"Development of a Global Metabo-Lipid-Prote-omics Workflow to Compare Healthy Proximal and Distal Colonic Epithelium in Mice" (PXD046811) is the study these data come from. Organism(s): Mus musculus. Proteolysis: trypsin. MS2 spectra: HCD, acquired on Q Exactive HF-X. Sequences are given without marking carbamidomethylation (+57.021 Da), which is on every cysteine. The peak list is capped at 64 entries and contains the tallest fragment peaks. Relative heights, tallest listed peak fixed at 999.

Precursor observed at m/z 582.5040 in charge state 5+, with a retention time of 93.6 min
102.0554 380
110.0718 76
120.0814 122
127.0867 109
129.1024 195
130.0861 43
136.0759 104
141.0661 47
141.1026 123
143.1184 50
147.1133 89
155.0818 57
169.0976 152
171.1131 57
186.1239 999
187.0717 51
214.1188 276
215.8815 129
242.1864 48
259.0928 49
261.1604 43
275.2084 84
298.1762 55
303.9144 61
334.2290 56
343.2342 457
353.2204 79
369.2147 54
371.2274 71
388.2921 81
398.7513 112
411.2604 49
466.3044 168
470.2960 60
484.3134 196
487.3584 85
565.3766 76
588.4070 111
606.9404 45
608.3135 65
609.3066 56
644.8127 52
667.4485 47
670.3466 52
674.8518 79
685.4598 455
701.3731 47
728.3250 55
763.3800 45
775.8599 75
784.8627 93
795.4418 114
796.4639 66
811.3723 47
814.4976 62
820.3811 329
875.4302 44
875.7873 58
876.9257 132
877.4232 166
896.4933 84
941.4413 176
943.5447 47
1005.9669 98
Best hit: NVADDYIHTAACLHSLALEEPTVIKK, 90%
Elemental formula: C128H206N34O41S
Backbone bonds with an ion: 9 of 25
Source protein: Sorting nexin-5 (Snx5, Q9D8U8)
Location: 239-264
Taxon: Mus musculus
Peak annotations:
102.0554 380 immonium E
110.0718 76 immonium H
120.0814 122 ?
127.0867 109 ?
129.1024 195 y1-18
130.0861 43 y1-17
136.0759 104 immonium Y
141.0661 47 ?
141.1026 123 ?
143.1184 50 VA-28 internal
147.1133 89 y1
155.0818 57 ?
169.0976 152 ?
171.1131 57 VA internal
186.1239 999 a2
187.0717 51 AD internal
214.1188 276 b2
215.8815 129 ?
242.1864 48 IK internal
259.0928 49 EE internal
261.1604 43 ?
275.2084 84 y2
298.1762 55 PTV internal
303.9144 61 ?
334.2290 56 y6-18^2
343.2342 457 y6^2
353.2204 79 ?
369.2147 54 ?
371.2274 71 ?
388.2921 81 y3
398.7513 112 y7-18^2
411.2604 49 PTVI internal
466.3044 168 ?
470.2960 60 ?
484.3134 196 ?
487.3584 85 y4
565.3766 76 ?
588.4070 111 y5
606.9404 45 ?
608.3135 65 ?
609.3066 56 ?
644.8127 52 ?
667.4485 47 y6-18
670.3466 52 ?
674.8518 79 ?
685.4598 455 y6
701.3731 47 ?
728.3250 55 ?
763.3800 45 ?
775.8599 75 ?
784.8627 93 ?
795.4418 114 ?
796.4639 66 ?
811.3723 47 ?
814.4976 62 y7
820.3811 329 ?
875.4302 44 ?
875.7873 58 ?
876.9257 132 ?
877.4232 166 ?
896.4933 84 y16-17^2
941.4413 176 ?
943.5447 47 y8
1005.9669 98 ?